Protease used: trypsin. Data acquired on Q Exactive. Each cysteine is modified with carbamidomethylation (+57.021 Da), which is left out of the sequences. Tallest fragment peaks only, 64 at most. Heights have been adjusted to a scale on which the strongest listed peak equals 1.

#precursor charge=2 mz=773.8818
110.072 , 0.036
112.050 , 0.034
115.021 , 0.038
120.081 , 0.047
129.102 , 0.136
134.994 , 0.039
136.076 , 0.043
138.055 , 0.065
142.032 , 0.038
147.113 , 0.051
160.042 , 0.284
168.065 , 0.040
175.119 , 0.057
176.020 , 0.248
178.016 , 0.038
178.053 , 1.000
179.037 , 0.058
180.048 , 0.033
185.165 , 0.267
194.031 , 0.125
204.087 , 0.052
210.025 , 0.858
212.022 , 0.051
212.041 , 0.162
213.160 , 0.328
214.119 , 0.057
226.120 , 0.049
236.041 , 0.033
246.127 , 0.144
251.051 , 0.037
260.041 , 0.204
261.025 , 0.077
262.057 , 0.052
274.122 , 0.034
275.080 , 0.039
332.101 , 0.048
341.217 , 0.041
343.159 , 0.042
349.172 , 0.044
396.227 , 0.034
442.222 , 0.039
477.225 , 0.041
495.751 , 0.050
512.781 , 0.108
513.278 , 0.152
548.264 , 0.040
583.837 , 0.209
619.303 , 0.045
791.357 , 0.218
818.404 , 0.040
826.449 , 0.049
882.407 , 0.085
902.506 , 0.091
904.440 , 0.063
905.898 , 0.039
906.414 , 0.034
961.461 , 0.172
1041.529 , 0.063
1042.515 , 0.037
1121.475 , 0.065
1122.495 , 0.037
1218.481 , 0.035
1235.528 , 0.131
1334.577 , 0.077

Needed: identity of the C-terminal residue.
It is lysine (K).

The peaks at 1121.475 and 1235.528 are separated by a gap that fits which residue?
It works out to 114.053, which fits asparagine (N) (residue mass 114.043).

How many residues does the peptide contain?
Peptide length = 15 residues.

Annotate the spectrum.
147.113: y1 | 349.172: y3 | 477.225: y4 | 548.264: y5 | 619.303: y6 | 791.357: y8 | 904.440: y9 | 961.461: y10 | 1121.475: y11 | 1235.528: y12 | 1334.577: y13 | 213.160: b2 | 129.102: y1-H2O | 185.165: a2 | 332.101: int. NCG | 343.159: int. GIGD

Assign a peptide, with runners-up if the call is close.
IVVNCGIGDAAQN(deam)SK (0.90)

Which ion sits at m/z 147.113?
The peak at m/z 147.113 is the ion y1, which here means the last residue (K), charge 1+.